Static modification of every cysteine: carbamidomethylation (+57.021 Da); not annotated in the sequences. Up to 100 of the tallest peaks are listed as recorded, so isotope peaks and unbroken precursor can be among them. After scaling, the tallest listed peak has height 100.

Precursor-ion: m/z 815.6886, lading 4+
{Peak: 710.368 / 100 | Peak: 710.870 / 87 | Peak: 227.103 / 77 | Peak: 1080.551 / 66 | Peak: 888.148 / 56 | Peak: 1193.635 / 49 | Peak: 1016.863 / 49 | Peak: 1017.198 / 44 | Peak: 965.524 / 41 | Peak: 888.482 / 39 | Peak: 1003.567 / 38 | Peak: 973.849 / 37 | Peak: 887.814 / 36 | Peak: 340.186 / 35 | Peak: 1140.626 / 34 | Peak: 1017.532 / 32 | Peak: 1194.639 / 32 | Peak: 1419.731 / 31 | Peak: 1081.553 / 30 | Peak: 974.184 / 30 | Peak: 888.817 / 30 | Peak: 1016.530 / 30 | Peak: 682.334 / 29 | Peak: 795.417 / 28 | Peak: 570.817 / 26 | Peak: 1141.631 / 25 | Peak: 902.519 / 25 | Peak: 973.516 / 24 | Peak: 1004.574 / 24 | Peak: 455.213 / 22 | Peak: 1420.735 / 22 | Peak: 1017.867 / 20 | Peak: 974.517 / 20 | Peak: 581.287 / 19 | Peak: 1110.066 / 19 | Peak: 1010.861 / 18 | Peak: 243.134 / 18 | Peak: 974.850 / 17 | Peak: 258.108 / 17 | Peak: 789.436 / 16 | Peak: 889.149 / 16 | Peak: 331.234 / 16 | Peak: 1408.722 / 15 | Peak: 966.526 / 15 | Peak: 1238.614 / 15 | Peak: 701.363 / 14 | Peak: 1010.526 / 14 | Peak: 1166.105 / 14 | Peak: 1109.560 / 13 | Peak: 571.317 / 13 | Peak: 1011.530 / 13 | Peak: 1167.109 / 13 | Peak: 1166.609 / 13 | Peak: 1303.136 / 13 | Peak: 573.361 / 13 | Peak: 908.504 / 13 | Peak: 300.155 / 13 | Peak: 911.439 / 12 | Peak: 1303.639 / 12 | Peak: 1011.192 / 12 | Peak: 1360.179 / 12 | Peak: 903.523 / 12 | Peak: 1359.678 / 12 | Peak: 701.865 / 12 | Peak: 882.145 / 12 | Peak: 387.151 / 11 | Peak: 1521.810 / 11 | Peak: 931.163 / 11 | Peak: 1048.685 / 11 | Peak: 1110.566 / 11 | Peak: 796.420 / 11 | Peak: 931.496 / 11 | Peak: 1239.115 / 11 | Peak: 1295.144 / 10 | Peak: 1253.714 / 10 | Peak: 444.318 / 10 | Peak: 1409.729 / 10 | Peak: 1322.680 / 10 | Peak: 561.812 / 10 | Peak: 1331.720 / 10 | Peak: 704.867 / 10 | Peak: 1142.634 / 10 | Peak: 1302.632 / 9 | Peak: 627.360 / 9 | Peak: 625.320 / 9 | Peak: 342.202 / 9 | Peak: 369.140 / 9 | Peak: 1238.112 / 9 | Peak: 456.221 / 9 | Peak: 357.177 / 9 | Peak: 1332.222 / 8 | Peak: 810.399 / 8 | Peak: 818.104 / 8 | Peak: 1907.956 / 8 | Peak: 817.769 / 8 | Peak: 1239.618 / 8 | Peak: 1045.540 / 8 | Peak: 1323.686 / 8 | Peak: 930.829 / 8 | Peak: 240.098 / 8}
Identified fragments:
* 331.234 = y(3) +IAK
* 444.318 = y(4) +L
* 573.361 = y(5) +E
* 789.436 = y(7) +TD
* 902.519 = y(8) +L
* 1003.567 = y(9) +T
* 1140.626 = y(10) +H
* 570.817 = y(10)(2+)
* 1253.714 = y(11) +L
* 627.360 = y(11)(2+)
* 817.769 = y(22)(3+)
* 887.814 = y(24)(3+) +PI
* 930.829 = y(25)(3+) +E
* 973.516 = y(27)(3+) +GA
* 1016.530 = y(28)(3+) +E
* 342.202 = b(3) +VLE
* 1408.722 = b(26)(2+)
* 561.812 = y(10)-H2O(2+)
* 581.287 = b(6)-H2O
* 240.098 = int. EGA-H2O
* 258.108 = int. EGA
* 300.155 = int. LEG
* 340.186 = int. EPI
* 387.151 = int. EGAE
* 571.317 = y(10)(2+) 13C
* 818.104 = y(22)(3+) 13C
* 888.148 = y(24)(3+) 13C
* 888.482 = y(24)(3+) 13C2
* 888.817 = y(24)(3+) 13C3
* 903.523 = y(8) 13C
* 931.163 = y(25)(3+) 13C
* 931.496 = y(25)(3+) 13C2
* 973.849 = y(27)(3+) 13C
* 974.184 = y(27)(3+) 13C2
* 974.517 = y(27)(3+) 13C3
* 1004.574 = y(9) 13C
* 1016.863 = y(28)(3+) 13C
* 1017.198 = y(28)(3+) 13C2
* 1017.532 = y(28)(3+) 13C3
* 1141.631 = y(10) 13C
* 1142.634 = y(10) 13C2
Sequence: VLEGAEPITCRPADLLAAELHTLTDELIAK (confidence 99%)
PTMs: only the fixed ones
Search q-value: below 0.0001
From protein: Oxaloacetate decarboxylase 2, subunit alpha (VSAL_I0639, B6EGA9)
Stretches of unproven order: V1-L2, G4-A5, P7-I8, T9-E19, T24-D25, I28-K30

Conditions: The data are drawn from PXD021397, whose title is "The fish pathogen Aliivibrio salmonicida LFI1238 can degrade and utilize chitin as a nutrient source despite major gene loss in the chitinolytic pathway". The sample was obtained from Aliivibrio salmonicida LFI1238. Sample details: strain: LFI1238; medium: minimal medium with 1% beta-chitin as sole carbon source; time: mid-exponential phase. Digestion was done with trypsin. Which instrument and fragmentation? Q Exactive and HCD.